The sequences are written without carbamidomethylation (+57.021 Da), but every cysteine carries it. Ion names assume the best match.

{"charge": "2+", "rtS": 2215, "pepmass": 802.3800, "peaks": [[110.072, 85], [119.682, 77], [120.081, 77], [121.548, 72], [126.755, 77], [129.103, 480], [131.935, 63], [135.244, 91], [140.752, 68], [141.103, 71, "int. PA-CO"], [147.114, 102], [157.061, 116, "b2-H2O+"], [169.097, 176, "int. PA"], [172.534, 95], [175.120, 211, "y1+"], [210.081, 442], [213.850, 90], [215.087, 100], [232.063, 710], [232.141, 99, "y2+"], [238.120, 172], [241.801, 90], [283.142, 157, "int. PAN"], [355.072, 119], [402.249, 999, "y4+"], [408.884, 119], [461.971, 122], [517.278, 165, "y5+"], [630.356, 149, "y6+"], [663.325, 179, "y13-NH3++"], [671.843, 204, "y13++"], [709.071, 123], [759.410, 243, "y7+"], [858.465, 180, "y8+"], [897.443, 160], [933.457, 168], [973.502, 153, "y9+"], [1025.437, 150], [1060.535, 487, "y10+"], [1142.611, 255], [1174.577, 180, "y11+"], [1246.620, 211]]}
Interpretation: SSSPANSDVEIDGIGR
Certainty: 0.90
Next best: nothing close
Intensity explained: 47%
Protein: Zinc finger C3H1 domain-containing protein (ZFC3H1, O60293)
Position in protein: 803-818

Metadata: The specimen is from Homo sapiens. The data were collected using HCD fragmentation.